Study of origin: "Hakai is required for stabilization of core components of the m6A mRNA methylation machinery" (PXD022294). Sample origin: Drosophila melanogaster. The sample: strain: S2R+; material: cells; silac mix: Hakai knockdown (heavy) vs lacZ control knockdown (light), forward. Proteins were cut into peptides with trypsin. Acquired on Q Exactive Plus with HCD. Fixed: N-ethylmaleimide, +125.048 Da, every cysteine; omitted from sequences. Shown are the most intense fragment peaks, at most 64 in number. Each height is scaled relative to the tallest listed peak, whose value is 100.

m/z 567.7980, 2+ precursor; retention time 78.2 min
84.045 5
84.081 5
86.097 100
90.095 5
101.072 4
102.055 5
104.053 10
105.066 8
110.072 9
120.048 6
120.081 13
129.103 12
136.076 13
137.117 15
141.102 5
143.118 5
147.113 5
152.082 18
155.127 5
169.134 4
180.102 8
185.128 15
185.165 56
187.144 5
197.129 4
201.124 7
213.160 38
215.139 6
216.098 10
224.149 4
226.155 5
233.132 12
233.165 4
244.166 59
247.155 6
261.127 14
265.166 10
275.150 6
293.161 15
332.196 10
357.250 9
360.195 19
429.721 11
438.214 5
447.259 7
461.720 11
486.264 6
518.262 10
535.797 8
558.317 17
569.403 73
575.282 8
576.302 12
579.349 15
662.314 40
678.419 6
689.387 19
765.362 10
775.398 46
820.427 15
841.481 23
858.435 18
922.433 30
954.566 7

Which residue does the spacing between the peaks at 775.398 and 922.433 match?
Here the gap is 147.035, a match for methionine (M) with oxidation with its residue mass of 147.035.

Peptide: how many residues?
It contains 9 residues.

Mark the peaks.
185.128 y1 +R(+10.01), 332.196 y2 +F, 575.282 y4 +NE, 662.314 y5 +S, 775.398 y6 +I, 922.433 y7 +M(+15.99), 461.720 y7++, 518.262 y8++ +L, 213.160 b2 +VL, 360.195 b3 +M(+15.99), 858.435 y7-CH4SO, 429.721 y7-CH4SO++, 486.264 y8-CH4SO++, 185.165 a2, 535.797 precursor-CH4SO++, 201.124 internal IS, 233.132 internal LM(+15.99)-CO, 261.127 internal LM(+15.99), 84.045 imm(E-H2O), 86.097 imm(L/I), 102.055 imm(E), 104.053 imm(M), 120.081 imm(F)

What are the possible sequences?
  VLM(+15.99)ISNEFR(+10.01)	99%

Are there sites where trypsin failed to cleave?
Zero.